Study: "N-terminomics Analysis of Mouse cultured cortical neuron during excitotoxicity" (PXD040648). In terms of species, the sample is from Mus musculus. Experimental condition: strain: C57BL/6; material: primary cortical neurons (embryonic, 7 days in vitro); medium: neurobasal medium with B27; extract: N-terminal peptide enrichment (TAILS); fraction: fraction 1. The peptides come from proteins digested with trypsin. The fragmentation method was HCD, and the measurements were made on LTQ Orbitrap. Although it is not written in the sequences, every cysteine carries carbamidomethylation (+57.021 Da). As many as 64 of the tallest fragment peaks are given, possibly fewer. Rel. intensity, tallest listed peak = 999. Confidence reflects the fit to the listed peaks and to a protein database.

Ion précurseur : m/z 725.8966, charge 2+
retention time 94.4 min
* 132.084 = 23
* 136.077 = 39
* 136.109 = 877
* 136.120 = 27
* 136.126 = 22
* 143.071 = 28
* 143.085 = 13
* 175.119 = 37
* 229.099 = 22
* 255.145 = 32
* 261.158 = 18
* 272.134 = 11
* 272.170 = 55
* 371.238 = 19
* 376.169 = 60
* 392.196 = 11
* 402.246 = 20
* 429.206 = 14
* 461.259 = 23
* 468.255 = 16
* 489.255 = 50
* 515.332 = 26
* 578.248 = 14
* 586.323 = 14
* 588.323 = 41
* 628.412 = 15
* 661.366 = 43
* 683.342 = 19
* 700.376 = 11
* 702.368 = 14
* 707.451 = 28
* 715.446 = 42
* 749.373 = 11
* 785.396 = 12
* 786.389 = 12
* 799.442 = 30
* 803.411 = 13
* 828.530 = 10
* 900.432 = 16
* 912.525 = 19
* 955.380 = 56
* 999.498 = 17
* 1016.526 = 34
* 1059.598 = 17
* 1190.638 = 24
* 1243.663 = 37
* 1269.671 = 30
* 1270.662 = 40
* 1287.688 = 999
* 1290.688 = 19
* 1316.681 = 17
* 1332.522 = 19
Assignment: (me2+4)-MPMFIVNTNVPR
Confidence in the match: 90%
PTMs: a deuterated dimethyl label on the N-terminus | Formula: C65H103[2H]4N17O16S2 | Calculated monoisotopic mass: 1449.7774 Da | Matched intensity: 79% | Backbone bonds with an ion: 10 of 11 | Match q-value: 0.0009 | Protein: Macrophage migration inhibitory factor (Mif, P34884) | Precursor neutral mass: 1449.779 Da
Fragment ions: 1287.688 y11 | 136.109 a1 | 376.169 int(PMF) | 272.170 y2 | 489.255 int(PMFI) | 588.323 int(PMFIV) | 1270.662 y11-NH3 | 175.119 y1 | 255.145 y2-NH3 | 1269.671 y11-H2O | 799.442 y7 | 1190.638 y10 | 229.099 int(PM) | 912.525 y8 | 683.342 y6-NH3 | 371.238 y3 | 261.158 b2 | 1059.598 y9 | 468.255 y4-NH3 | 429.206 int(VNTN) | 586.323 y5 | 702.368 int(PMFIVN) | 392.196 b3 | 700.376 y6